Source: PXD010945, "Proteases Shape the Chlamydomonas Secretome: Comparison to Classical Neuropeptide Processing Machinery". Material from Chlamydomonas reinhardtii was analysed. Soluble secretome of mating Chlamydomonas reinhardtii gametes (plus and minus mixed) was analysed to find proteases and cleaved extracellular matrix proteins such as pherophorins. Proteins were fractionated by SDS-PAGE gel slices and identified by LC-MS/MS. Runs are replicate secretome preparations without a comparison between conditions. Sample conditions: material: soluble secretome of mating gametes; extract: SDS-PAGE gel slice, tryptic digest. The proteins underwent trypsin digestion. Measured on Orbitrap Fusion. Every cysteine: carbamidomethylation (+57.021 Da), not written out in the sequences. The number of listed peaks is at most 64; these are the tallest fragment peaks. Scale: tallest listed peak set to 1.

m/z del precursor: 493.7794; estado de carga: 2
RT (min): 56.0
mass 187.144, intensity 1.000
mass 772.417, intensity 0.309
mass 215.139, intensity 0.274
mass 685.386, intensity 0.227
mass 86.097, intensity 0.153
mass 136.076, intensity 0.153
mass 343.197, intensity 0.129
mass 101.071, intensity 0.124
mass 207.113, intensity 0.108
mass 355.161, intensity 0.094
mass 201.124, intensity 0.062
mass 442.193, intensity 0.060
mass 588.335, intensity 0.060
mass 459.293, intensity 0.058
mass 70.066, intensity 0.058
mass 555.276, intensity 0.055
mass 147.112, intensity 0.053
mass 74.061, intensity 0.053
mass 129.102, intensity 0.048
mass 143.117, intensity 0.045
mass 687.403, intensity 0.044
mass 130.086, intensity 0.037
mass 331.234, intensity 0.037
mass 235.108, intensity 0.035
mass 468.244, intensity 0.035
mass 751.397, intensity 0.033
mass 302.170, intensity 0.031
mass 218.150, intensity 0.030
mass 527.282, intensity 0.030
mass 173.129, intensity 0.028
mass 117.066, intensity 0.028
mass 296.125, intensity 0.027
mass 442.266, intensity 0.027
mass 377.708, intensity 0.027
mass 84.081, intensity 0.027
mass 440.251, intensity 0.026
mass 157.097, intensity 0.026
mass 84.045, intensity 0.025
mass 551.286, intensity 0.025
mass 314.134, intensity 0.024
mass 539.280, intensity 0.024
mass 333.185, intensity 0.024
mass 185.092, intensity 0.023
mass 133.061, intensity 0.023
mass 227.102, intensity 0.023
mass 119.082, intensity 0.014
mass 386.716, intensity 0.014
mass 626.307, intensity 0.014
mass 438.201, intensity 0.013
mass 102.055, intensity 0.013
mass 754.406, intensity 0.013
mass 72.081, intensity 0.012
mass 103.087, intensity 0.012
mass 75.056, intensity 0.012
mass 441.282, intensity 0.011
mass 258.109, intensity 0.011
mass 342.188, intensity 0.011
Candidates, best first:
* TLSPEQLAK (prob. 99%)
Calculated mass: 985.5444 Da | Error: -0.2 ppm | Matched intensity: 82% | Backbone bonds with an ion: 7 of 8 | Protein match: Uncharacterized protein (CHLRE_10g419050v5, A0A2K3D909) | Neutral mass: 985.544 Da
Fragment matches: 187.144 = a2, 772.417 = y7, 215.139 = b2, 685.386 = y6, 86.097 = immonium L/I, 343.197 = y6^2, 101.071 = immonium Q, 355.161 = internal PEQ, 201.124 = y2-NH3, 442.193 = internal SPEQ, 588.335 = y5, 459.293 = y4, 70.066 = immonium P, 147.112 = y1, 74.061 = a1, 129.102 = y1-H2O, 130.086 = y1-NH3, 331.234 = y3, 468.244 = internal PEQL, 751.397 = b7-H2O, 302.170 = b3, 218.150 = y2, 296.125 = internal SPE-H2O, 442.266 = y4-NH3, 377.708 = y7-H2O^2, 84.081 = immonium K-NH3, 157.097 = internal SP-CO, 84.045 = immonium E-H2O, 314.134 = internal SPE, 539.280 = internal PEQLA, 185.092 = internal SP, 227.102 = internal PE, 386.716 = y7^2, 102.055 = immonium E, 754.406 = y7-H2O, 441.282 = y4-H2O, 258.109 = internal EQ